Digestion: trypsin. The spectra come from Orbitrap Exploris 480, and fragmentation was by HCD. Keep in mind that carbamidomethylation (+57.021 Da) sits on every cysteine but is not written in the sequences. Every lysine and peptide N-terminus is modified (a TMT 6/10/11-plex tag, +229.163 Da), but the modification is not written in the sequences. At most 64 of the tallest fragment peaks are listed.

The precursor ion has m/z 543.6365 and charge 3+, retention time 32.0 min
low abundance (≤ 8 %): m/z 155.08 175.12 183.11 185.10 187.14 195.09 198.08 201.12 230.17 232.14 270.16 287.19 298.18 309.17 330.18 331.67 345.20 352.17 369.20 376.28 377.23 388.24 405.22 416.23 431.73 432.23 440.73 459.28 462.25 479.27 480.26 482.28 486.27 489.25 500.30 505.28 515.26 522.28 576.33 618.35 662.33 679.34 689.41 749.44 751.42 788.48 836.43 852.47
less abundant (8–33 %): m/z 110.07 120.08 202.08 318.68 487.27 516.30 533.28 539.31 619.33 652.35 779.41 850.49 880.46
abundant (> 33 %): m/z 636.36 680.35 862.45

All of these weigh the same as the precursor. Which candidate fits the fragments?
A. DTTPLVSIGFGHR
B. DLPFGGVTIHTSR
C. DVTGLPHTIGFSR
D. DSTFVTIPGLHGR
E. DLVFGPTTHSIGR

D

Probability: 99%
Matched peaks:
636.36	y_6
680.35	b_4
862.45	b_6-H2O
318.68	y_6²⁺
779.41	b_5
533.28	b_3
880.46	b_6
120.08	imm(F)
539.31	y_5
619.33	y_6-NH3
850.49	y_8
652.35	a_4
110.07	imm(H)
369.20	y_3
175.12	y_1
515.26	b_3-H2O
155.08	internal PG
232.14	y_2
751.42	a_5
662.33	b_4-H2O
405.22	internal PGLH
183.11	internal VT-H2O
352.17	y_3-NH3
749.44	y_7
230.17	cleaved tag
482.28	y_4
432.23	b_2
505.28	a_3
345.20	b_1
852.47	a_6
201.12	internal VT
270.16	y_5²⁺
462.25	internal PGLHG
185.10	y_3²⁺
195.09	internal HG
522.28	y_5-NH3